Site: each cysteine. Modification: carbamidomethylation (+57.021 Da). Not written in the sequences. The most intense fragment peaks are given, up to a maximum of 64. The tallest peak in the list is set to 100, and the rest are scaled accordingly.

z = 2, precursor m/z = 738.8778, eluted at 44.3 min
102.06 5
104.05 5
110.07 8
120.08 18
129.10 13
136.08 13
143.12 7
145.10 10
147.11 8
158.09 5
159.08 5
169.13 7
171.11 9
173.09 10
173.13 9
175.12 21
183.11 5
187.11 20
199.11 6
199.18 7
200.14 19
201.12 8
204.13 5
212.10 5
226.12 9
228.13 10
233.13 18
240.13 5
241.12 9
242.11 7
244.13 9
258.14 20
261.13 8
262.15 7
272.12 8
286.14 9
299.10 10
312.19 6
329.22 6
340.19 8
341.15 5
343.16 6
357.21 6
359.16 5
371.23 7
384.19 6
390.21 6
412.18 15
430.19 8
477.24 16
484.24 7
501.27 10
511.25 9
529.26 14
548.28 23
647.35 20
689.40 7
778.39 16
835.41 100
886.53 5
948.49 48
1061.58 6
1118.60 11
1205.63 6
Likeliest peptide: GDVSGLIGMVASQSR
Estimated probability: 99%
Modifications: none; Formula: C60H105N19O22S; Error: +0.6 ppm; Intensity explained: 58%; Cleavages seen: 12 of 14; Protein: Chemotaxis protein (VSAL_I0386, B6ELK9)
Ion assignments:
835.41	y8
948.49	y9
548.28	y5
175.12	y1
187.11	internal VS
258.14	internal SGL
647.35	y6
778.39	y7
477.24	y4
529.26	b6
1118.60	y11
501.27	a6
244.13	a3
511.25	b6-H2O
171.11	internal GL
272.12	b3
371.23	internal SGLI
262.15	y2
143.12	internal GL-CO
357.21	internal VSGL
1061.58	y10
1205.63	y12
390.21	y3
240.13	internal SGL-H2O
158.09	y1-NH3
341.15	b4-H2O
104.05	imm. M
359.16	b4
159.08	internal AS

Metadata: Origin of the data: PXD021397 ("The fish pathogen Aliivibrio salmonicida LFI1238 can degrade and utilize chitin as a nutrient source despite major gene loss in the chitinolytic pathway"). organism=Aliivibrio salmonicida LFI1238. The sample: strain: LFI1238; medium: minimal medium with 1% beta-chitin as sole carbon source; time: mid-exponential phase. Digested with trypsin. Fragmentation was carried out by HCD, with Q Exactive as the instrument.